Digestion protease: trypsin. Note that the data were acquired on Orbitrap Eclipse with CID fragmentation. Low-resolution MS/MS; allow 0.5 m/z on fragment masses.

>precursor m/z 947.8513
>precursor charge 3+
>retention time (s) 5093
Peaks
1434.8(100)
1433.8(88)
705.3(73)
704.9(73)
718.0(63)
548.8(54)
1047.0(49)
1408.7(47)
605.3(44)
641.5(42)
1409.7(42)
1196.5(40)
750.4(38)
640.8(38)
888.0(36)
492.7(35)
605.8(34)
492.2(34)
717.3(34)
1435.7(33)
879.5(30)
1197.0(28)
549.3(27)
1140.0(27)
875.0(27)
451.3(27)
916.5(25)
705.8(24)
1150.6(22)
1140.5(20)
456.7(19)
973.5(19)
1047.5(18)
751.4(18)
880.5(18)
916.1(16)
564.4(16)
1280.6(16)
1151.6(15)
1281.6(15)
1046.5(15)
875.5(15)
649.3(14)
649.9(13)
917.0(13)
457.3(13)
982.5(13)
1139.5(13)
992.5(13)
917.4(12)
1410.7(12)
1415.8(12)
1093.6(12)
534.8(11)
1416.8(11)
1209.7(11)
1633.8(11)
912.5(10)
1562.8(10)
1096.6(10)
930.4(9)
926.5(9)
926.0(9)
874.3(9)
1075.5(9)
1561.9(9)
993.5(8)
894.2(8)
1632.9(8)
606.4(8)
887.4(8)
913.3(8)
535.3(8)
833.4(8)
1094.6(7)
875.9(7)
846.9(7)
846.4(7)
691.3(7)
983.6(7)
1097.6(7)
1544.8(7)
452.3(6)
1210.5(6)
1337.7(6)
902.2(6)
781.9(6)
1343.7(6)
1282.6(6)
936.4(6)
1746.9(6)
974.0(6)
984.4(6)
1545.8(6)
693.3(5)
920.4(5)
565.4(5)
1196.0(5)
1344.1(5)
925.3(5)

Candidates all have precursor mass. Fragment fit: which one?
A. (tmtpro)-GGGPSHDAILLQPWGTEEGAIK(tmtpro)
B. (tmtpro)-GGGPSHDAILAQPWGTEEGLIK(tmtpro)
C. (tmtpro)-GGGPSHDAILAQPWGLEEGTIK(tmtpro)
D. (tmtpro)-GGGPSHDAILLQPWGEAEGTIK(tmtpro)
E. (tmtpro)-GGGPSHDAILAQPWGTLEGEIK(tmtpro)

Selected: E, (tmtpro)-GGGPSHDAILAQPWGTLEGEIK(tmtpro).

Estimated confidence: 99%
Identified fragments:
451.3: y1
452.3: y1 13C
456.7: b7 2+
492.7: b8 2+
548.8: b9 2+
564.4: y2
565.4: y2 13C
605.3: b10 2+
640.8: b11 2+
693.3: y3
705.3: b12 2+
717.3: y10 2+
750.4: y4
751.4: y4 13C
846.4: b14 2+
875.0: b15 2+
879.5: y5
880.5: y5 13C
912.5: b7
913.3: b7 13C
916.5: b16-H2O 2+
926.0: b16 2+
930.4: y14 2+
982.5: b17 2+
992.5: y6
993.5: y6 13C
1047.0: b18 2+
1075.5: b19 2+ or y7-H2O
1093.6: y7
1094.6: y7 13C
1096.6: b9
1097.6: b9 13C
1140.0: b20 2+
1150.6: y8
1151.6: y8 13C
1196.5: b21 2+
1209.7: b10
1210.5: b10 13C
1280.6: b11
1281.6: b11 13C
1408.7: b12
1409.7: b12 13C
1415.8: y10-H2O
1416.8: y10-H2O 13C
1433.8: y10
1544.8: y11-NH3
1545.8: y11-NH3 13C
1561.9: y11
1562.8: y11 13C
1632.9: y12